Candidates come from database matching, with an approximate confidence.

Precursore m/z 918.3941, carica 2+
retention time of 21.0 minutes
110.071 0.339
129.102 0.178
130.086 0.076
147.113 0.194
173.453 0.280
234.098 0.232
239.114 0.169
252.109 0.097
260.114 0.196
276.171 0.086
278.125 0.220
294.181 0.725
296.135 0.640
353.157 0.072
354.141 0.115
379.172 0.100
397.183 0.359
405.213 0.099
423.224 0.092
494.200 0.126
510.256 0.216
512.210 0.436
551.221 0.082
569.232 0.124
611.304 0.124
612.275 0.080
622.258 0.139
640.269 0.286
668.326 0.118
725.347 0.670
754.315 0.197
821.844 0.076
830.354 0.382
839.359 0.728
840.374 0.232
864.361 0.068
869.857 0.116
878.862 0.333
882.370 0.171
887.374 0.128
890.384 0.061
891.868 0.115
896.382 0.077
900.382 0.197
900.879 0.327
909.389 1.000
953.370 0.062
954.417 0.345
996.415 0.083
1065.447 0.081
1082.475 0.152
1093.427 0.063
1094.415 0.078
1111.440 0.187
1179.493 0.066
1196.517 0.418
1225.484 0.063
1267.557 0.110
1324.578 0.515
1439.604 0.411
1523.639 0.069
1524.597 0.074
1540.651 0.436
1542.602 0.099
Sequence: GTHTDGANQNDGGTSEFK
Assignment confidence: very high
Theoretical neutral mass: 1834.7718 Da; Matched intensity: 83%; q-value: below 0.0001; From protein: Flagellar Assembly Protein A N-terminal region domain-containing protein (SMUL_1476, A0AA86ALC4); Residues: 9-26; Taxon: Sulfurospirillum multivorans; Stretches of unproven order: G1-T2
Peaks accounted for:
mz,ion
909.389,parent-H2O++
839.359,y16++
294.181,y2
725.347,y7
296.135,b3
1324.578,y13
512.210,b5
1540.651,y15
1196.517,y11
1439.604,y14
830.354,y16-H2O++
397.183,b4
954.417,y9
110.071,immonium H
640.269,b7
840.374,y8
278.125,b3-H2O
510.256,y4
754.315,b8
147.113,y1
1111.440,b11
129.102,y1-H2O
882.370,b9
239.114,TH internal
1082.475,y10
622.258,b7-H2O
494.200,b5-H2O
611.304,y5
569.232,b6
668.326,y6
354.141,HTD internal
1267.557,y12
379.172,b4-H2O
1542.602,b16
405.213,y3-H2O
423.224,y3
276.171,y2-H2O
996.415,b10
551.221,b6-H2O
1065.447,y10-NH3
612.275,a7
1094.415,b11-NH3
130.086,y1-NH3
1524.597,b16-H2O
864.361,b9-H2O
1179.493,y11-NH3
1225.484,b13
1093.427,b11-H2O

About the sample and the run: The study covers Sulfurospirillum multivorans and Sulfurospirillum cavolei NBRC 109482. The digestion used trypsin. Note that the data were acquired on Orbitrap Fusion with HCD fragmentation.